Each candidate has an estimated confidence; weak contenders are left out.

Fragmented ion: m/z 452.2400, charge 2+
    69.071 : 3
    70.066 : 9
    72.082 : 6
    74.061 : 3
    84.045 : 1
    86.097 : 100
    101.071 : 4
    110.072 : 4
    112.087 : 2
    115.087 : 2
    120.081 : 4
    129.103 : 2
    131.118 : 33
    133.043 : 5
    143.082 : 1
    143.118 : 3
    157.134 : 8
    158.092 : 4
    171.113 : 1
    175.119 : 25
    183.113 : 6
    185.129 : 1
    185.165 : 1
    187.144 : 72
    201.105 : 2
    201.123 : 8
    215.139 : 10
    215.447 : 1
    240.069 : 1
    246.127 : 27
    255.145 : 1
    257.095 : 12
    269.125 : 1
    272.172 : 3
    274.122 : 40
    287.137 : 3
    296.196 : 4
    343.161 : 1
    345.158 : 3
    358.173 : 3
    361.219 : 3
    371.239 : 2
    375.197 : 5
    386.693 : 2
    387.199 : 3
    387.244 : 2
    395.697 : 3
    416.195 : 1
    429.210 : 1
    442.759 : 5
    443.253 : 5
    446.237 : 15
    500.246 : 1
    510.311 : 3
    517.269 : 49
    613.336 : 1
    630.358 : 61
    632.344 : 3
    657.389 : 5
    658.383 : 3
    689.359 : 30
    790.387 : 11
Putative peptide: IC(cam)IAAAER
Confidence: 99%
Mods: carbamidomethylation on C2; Elemental formula: C37H66N12O12S; Theoretical neutral mass: 902.4644 Da; Error: +1.2 ppm; Matched intensity: 60%; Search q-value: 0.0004; Source protein: DSBA-like thioredoxin domain-containing protein (FRAAL1861, Q0RPM0); Residues: 90-97; Neutral mass: 902.465 Da
Explained peaks: 84.045 imm(E-H2O); 86.097 imm(L/I); 112.087 imm(R-NH3); 115.087 internal AA-CO; 133.043 imm(C(cam)); 143.082 internal AA; 157.134 internal IA-CO; 158.092 y1-NH3; 175.119 y1; 185.129 internal IA; 246.127 a2; 274.122 b2; 287.137 y2-NH3; 343.161 internal AAAE; 345.158 internal C(cam)IA; 358.173 y3-NH3; 375.197 y3; 386.693 y7-H2O++; 387.199 b3; 395.697 y7++; 416.195 internal C(cam)IAA; 429.210 y4-NH3; 446.237 y4; 500.246 y5-NH3; 517.269 y5; 613.336 y6-NH3; 630.358 y6; 790.387 y7

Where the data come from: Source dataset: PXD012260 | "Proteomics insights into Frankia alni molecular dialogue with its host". The sample was taken from Frankia alni ACN14a. Enzyme: trypsin. Measured on Q Exactive.